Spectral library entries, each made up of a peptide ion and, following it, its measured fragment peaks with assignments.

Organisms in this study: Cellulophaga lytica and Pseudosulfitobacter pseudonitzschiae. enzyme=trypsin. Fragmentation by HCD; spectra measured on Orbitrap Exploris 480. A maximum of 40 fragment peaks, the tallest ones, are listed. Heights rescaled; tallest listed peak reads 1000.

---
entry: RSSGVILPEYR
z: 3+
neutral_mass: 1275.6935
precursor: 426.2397
mz: [104.02,117.10,120.08,129.10,130.09,136.08,141.10,147.11,159.09,187.09,218.15,228.14,258.15,261.16,272.18,276.16,278.11,282.64,300.17,338.18,407.16,439.22,467.23,487.26,506.28,521.31,536.23,553.26,564.28,572.35,600.35,608.30,623.36,635.27,650.35,677.37,685.44,730.39,734.39,739.34]
h: [180,79,477,386,121,80,356,223,173,92,101,95,81,144,259,106,106,183,160,201,117,193,71,421,86,97,119,822,767,255,562,81,240,407,73,122,71,179,78,1000]
ann: [null,null,null,null,null,"imm(Y)",null,null,null,null,null,null,null,null,null,null,null,"y4++",null,"y2",null,null,"y3","b5",null,null,null,null,"y4","a6","b6",null,null,null,null,"y5",null,null,null,null]
Confidence: 0.99

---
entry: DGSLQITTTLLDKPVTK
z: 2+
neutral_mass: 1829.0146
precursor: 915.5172
mz: [120.08,129.10,147.11,158.09,186.09,212.10,242.15,244.09,248.16,260.09,311.17,355.16,373.17,444.28,483.22,501.23,572.38,614.31,628.33,687.41,729.43,800.50,906.99,913.58,1014.62,1031.49,1035.88,1088.53,1113.53,1115.67,1170.05,1170.54,1191.61,1205.56,1206.06,1216.72,1279.60,1329.80,1347.69,1457.86]
h: [207,205,132,108,112,233,130,106,115,345,154,252,198,362,105,349,315,204,104,148,172,207,147,198,253,102,111,172,131,348,127,233,108,139,309,1000,172,495,127,168]
ann: [null,"y1-H2O","y1",null,null,null,"internal LQ",null,"y2","b3",null,"b4-H2O","b4","y4","b5-H2O","b5","y5","b6",null,"y6","y13++",null,"precursor-NH3++","y8","y9",null,null,null,null,"y10",null,null,null,null,null,"y11",null,"y12",null,"y13"]
Confidence: 0.99

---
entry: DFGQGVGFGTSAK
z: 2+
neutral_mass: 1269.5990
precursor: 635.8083
mz: [101.07,120.08,129.10,147.11,186.09,200.14,218.15,235.11,243.11,263.10,297.16,305.18,320.12,337.15,406.23,463.25,467.24,487.25,496.25,505.20,528.78,577.29,585.80,610.32,612.82,621.34,626.81,649.33,667.34,725.88,766.41,823.43,929.41,934.47,951.49,991.49,1008.51,1042.53,1056.55,1170.59]
h: [63,139,238,79,109,70,48,1000,66,367,46,108,94,125,69,243,114,49,55,76,88,60,230,126,60,163,68,48,953,52,184,916,67,79,65,108,453,92,64,153]
ann: ["imm(Q)","imm(F)","y1-H2O","y1","internal GQ","y2-H2O","y2","a2","internal GQG","b2",null,"y3","b3",null,"y4","y5","y10-H2O++",null,"y11-NH3++","b5",null,null,null,"y6",null,null,"precursor-H2O++","y7-H2O","y7",null,"y8","y9",null,"y10-NH3","y10","y11-NH3","y11",null,null,null]
Confidence: 0.99